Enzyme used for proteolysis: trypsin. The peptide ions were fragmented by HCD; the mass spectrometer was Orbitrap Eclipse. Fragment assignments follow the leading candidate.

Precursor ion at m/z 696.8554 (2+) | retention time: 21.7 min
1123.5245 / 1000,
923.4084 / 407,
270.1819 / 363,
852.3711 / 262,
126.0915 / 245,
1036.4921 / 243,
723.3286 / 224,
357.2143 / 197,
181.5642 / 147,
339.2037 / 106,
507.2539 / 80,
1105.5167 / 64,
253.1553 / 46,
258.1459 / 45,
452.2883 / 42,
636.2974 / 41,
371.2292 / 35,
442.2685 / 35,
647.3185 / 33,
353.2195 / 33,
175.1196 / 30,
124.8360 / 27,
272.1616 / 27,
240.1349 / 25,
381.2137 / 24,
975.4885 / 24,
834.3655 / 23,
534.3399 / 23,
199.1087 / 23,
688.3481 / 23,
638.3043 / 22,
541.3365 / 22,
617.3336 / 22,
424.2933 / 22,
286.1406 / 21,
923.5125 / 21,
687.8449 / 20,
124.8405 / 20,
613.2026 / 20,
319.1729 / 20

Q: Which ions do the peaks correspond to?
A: 126.0915 -> imm. K(ac)-NH3, 175.1196 -> y1, 240.1349 -> int. K[Acetyl]S-H2O, 253.1553 -> b2-NH3, 258.1459 -> int. K[Acetyl]S, 270.1819 -> b2, 272.1616 -> int. SLA, 319.1729 -> y3, 339.2037 -> b3-H2O, 353.2195 -> int. K[Acetyl]SL-H2O, 357.2143 -> b3, 371.2292 -> int. K[Acetyl]SL, 442.2685 -> int. K[Acetyl]SLA, 452.2883 -> b4-H2O, 507.2539 -> y5, 541.3365 -> b5, 636.2974 -> y6, 647.3185 -> y12^2+, 687.8449 -> p-H2O^2+, 688.3481 -> p-H2O^2+ iso1, 723.3286 -> y7, 834.3655 -> y8-H2O, 852.3711 -> y8, 923.4084 -> y9, 1036.4921 -> y10, 1105.5167 -> y11-H2O, 1123.5245 -> y11

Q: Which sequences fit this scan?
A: VK[Acetyl]SLAESESTGSR
Confidence: 99%

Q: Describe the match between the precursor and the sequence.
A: From the calculated m/z, 696.8519, an error of +5.0 ppm follows.

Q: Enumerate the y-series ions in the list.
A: y1, y3, y5, y6, y7, y8, y9, y10, y11 and y12.